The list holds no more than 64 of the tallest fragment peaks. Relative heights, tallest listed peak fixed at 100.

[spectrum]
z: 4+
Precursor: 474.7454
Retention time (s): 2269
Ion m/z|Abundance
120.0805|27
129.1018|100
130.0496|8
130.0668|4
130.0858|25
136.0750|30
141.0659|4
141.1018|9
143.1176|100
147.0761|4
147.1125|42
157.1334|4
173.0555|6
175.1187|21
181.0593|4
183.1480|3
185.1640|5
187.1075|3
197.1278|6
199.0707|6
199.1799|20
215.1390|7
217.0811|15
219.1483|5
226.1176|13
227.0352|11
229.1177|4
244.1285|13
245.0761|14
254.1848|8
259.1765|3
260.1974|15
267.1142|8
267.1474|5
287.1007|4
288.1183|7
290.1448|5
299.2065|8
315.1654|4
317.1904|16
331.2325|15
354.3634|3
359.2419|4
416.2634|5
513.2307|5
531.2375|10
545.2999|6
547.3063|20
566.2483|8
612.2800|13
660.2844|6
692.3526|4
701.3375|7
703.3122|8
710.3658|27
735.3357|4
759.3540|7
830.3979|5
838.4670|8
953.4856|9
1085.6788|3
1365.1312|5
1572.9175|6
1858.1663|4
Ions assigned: 129.1018 y1-H2O, 130.0858 y1-NH3, 136.0750 Imm-Y, 141.1018 b2-H2O^2+, 143.1176 a1, 147.1125 y1, 199.0707 int SE-H2O, 217.0811 int SE, 229.1177 int LD, 244.1285 int DK, 245.0761 int ED, 260.1974 y2, 288.1183 int GTE, 299.2065 b2, 331.2325 y3, 547.3063 y5, 692.3526 y6-H2O, 701.3375 b6, 710.3658 y6, 830.3979 b7, 838.4670 y7, 953.4856 y8
Candidate: (+57.02)-LKGTEDELDKYSEALK, 65% / LK(+57.02)GTEDELDKYSEALK, 5%
The site of the modification is ambiguous.
Precursor neutral mass: 1894.952 Da

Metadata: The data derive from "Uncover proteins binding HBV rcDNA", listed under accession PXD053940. The origin of the sample is Homo sapiens. Experimental condition: strain: HepG2-NTCP-K7; material: cell extract; time: 5 min; extract: streptavidin bead pull-down, urea elution. The proteins were cleaved with trypsin. Measured on Orbitrap Exploris 480 (HCD).